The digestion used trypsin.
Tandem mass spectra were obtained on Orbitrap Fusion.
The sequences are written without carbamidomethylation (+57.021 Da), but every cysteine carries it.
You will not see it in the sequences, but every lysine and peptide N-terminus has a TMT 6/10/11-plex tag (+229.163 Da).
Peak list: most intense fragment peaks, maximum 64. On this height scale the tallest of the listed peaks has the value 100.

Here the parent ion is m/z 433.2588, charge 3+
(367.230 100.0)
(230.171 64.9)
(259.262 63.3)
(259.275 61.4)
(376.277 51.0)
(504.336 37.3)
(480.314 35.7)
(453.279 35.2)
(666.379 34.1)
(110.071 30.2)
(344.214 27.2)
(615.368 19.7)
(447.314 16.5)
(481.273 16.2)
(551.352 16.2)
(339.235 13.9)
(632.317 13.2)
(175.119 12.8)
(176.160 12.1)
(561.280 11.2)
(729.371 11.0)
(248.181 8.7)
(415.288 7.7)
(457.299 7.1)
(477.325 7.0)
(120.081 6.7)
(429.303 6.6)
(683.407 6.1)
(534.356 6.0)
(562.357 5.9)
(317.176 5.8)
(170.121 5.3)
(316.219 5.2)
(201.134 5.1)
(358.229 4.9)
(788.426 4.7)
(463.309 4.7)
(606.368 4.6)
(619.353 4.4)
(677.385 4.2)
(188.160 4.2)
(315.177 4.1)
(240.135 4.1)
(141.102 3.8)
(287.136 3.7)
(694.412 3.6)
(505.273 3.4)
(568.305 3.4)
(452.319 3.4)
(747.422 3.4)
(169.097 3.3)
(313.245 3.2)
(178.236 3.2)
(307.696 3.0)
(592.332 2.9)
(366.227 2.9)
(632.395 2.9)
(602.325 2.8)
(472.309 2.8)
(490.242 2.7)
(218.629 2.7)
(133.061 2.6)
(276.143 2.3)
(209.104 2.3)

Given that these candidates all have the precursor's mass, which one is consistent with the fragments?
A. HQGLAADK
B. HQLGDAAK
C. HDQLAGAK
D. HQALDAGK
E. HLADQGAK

Best fit: E
Matched b and y ions per candidate: 2 for A, 3 for B, 4 for C, 4 for D and 9 for E.

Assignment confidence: confident, 99%
Annotated peaks:
110.071 imm(H)
230.171 tag ion
339.235 a1
367.230 b1
376.277 y1
429.303 y2-H2O
447.314 y2
452.319 a2
480.314 b2
504.336 y3
551.352 b3
615.368 y4-NH3
632.395 y4
666.379 b4
747.422 y5
Probably co-isolated: NHSPAAWER, charge 3, m/z 432.89; its peaks: y1 175.119, b2 481.273, y3 490.242, y4 561.280, b3 568.305, y5 632.317, y6 729.371